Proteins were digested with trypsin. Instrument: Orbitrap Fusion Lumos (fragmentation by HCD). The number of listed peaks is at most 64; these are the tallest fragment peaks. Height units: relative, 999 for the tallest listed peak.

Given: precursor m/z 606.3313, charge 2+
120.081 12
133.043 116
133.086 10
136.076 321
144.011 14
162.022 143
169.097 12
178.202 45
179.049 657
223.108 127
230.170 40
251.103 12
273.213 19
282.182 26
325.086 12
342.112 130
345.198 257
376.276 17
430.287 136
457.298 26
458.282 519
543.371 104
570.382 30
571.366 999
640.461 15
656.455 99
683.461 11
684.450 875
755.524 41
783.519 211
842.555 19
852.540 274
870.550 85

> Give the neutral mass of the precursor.
The expression (m/z − 1.00728) × 2 evaluates to 1210.648 Da.

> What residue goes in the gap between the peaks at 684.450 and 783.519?
The separation is 99.069, consistent with valine (V) at residue mass 99.068.

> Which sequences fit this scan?
[+229.1629]-DIILVSYC[+57.0215]
Posterior probability: 99%
Other candidates: none

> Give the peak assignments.
133.043,Imm-C(cam)
136.076,Imm-Y
179.049,y1
223.108,int(SY-CO)
230.170,intact tag
251.103,int(SY)
342.112,y2
345.198,b1
430.287,a2
458.282,b2
543.371,a3
571.366,b3
656.455,a4
684.450,b4
755.524,a5
783.519,b5
842.555,a6
852.540,b6-H2O
870.550,b6

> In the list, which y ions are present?
y1 and y2.

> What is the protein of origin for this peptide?
3-alpha-hydroxysteroid dehydrogenase type 1 (Akr1c14, Q91WT7), residues 210 to 217.

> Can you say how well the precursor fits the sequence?
The theoretical m/z is 606.3308, which gives an error of +0.8 ppm.

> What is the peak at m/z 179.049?
mz=179.049; ion=y1; description=the last residue (C), charge 1+